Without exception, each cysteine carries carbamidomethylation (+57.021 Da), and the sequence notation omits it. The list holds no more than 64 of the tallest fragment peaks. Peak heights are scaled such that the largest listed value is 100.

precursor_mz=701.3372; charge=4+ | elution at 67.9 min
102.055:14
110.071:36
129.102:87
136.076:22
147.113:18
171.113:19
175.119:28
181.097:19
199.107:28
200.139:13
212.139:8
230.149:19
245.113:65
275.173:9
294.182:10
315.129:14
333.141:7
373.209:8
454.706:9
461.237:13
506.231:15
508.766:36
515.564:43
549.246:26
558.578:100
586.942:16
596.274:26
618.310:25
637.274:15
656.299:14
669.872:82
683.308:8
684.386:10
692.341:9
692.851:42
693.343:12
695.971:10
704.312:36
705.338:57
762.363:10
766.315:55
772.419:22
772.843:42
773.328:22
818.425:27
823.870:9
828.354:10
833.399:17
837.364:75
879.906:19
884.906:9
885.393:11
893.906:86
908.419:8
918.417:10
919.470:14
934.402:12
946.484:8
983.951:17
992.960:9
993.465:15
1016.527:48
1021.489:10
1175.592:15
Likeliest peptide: YRDMAEPAKETDHEIPTISGSTKPE (almost certain, 99%)
PTMs: none | Chemical formula: C119H188N32O44S | Mass error: +0.7 ppm | Share of listed intensity explained: 64% | Source protein: Sodium- and chloride-dependent neutral and basic amino acid transporter B(0+) (Slc6a14, Q9JMA9) | Position in protein: 614-638 | Measured neutral mass: 2801.320 Da | Order not shown by the fragments: Y1-A5, P7-A8, K9-E10, T11-D12, G20-T22, P24-E25
Peak labels: {"558.578": "b14+++", "893.906": "b15++", "837.364": "b14++", "245.113": "y2", "705.338": "y7", "766.315": "b6", "1016.527": "y10", "515.564": "b13+++", "772.843": "b13++", "110.071": "imm H", "508.766": "y10++", "704.312": "b12++", "199.107": "int. PT", "818.425": "y8", "596.274": "b10++", "618.310": "y6", "136.076": "imm Y", "171.113": "int. PT-CO", "181.097": "int. PT-H2O", "230.149": "int. TK", "983.951": "b17-H2O++", "637.274": "b5", "993.465": "b17++ isotope", "919.470": "y9", "102.055": "imm E", "200.139": "int. AK", "934.402": "b8", "885.393": "b15-NH3++", "828.354": "b14-H2O++", "884.906": "b15-H2O++", "992.960": "b17++", "373.209": "y3", "212.139": "int. TK-H2O", "333.141": "int. SGST"}

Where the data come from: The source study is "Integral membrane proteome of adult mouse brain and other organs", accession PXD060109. The sample analysed here came from Mus musculus. Recorded for this sample: genotype: wild type; material: lung; extract: integral membrane fraction (carbonate-extracted); time: adult. Proteolysis: trypsin.